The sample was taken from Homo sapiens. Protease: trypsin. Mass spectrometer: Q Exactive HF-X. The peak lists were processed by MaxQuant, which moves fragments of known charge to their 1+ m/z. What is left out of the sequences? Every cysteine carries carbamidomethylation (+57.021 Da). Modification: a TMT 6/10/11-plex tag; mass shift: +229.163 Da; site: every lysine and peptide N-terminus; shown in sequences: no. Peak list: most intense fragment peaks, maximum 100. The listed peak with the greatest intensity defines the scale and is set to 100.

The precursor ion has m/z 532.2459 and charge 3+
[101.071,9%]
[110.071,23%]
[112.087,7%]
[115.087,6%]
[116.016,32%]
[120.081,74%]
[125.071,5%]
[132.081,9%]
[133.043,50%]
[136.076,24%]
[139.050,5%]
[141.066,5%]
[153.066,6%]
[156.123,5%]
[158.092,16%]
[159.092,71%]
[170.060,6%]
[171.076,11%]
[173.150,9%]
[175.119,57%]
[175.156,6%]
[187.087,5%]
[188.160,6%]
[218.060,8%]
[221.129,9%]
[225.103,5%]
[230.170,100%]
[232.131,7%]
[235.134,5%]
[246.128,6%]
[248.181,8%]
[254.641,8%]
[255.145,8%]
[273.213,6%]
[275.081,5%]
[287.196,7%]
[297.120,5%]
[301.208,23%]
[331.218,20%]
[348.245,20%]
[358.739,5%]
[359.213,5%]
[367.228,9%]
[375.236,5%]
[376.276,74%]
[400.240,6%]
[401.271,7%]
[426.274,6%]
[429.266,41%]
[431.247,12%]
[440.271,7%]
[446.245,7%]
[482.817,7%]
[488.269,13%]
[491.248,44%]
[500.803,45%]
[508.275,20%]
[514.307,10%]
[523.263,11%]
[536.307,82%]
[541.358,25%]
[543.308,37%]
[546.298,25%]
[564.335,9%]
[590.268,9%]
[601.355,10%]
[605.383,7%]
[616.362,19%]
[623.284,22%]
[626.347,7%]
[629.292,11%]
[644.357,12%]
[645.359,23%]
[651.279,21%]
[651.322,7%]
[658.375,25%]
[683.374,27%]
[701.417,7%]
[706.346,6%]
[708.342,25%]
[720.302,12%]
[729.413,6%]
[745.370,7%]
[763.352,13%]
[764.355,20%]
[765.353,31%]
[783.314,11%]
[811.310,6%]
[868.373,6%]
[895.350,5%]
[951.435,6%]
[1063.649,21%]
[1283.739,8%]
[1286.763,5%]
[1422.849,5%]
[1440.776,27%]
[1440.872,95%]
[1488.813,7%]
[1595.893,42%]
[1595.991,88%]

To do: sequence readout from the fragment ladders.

With a charge of 3+, the precursor at m/z 532.2459 amounts to 1593.716 Da as a neutral molecule.

y ions, from the C-terminus, starting at water plus a proton (19.018):
y1 376.276: +357.258 = K(+229.16)
y2 536.307: +160.031 = C(+57.02)
y3 683.374: +147.067 = F
MH+ minus the last y ion: 911.35 = residues left unassigned

b-ion series, N-terminus onward, starting at 1.007 (a proton):
b1 331.218: +330.211 = T with the terminal +229.16
b2 491.248: +160.030 = C(+57.02)
b3 651.279: +160.031 = C(+57.02)
b4 811.310: +160.031 = C(+57.02)

From b 811.310, y 683.374 and the neutral mass: 101.05 = T

TCCCTFCK, calculated mass 1593.718 Da, is the peptide that was matched.

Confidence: 99%
Marked peaks: 376.276: y1, 536.307: y2, 683.374: y3, 331.218: b1, 491.248: b2, 651.279: b3, 811.310: b4, 623.284: a3, 783.314: a4, 120.081: imm F, 133.043: imm C(cam), 230.170: whole tag